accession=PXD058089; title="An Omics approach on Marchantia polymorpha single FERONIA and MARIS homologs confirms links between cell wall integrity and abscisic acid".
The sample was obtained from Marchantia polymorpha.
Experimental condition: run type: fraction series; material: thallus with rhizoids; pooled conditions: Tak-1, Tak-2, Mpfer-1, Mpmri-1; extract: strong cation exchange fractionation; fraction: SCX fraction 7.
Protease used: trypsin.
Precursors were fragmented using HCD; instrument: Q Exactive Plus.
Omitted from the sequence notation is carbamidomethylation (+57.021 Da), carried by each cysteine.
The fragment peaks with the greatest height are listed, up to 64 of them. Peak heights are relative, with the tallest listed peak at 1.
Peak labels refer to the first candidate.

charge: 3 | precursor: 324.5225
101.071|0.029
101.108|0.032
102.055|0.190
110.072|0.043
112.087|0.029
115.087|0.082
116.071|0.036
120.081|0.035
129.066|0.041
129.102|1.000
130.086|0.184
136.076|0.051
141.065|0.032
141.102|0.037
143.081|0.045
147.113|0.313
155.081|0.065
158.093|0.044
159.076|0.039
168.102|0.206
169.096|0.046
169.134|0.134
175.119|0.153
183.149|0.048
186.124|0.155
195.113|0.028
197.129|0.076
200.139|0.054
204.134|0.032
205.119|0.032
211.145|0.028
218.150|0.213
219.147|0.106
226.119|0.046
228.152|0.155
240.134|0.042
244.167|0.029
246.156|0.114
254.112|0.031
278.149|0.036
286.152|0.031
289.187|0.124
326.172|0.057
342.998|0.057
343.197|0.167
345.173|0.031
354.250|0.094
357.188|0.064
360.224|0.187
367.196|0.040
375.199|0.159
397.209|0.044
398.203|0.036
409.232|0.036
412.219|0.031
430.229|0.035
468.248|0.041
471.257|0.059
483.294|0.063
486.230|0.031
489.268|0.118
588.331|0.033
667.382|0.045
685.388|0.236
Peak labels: {"147.113": "y1", "218.150": "y2", "289.187": "y3", "360.224": "y4", "489.268": "y5", "588.331": "y6", "685.388": "y7", "343.197": "y7^2", "159.076": "b2", "483.294": "b5", "129.102": "y1-18", "130.086": "y1-17", "200.139": "y2-18", "471.257": "y5-18", "667.382": "y7-18", "141.065": "b2-18", "367.196": "b4-17", "326.172": "internal-PVE", "397.209": "internal-PVEA", "468.248": "internal-PVEAA", "101.108": "immonium K", "102.055": "immonium E"}
Shortlist:
1. TGKPVEAAAK (secure, 99%)
Elemental formula: C42H74N12O14 | Error: +1.0 ppm | Protein: Actin-related protein 4 (AXG93_4685s1000, A0A176WKC8) | Position in protein: 69-78 | Taxon: Marchantia polymorpha | Measured neutral mass: 970.546 Da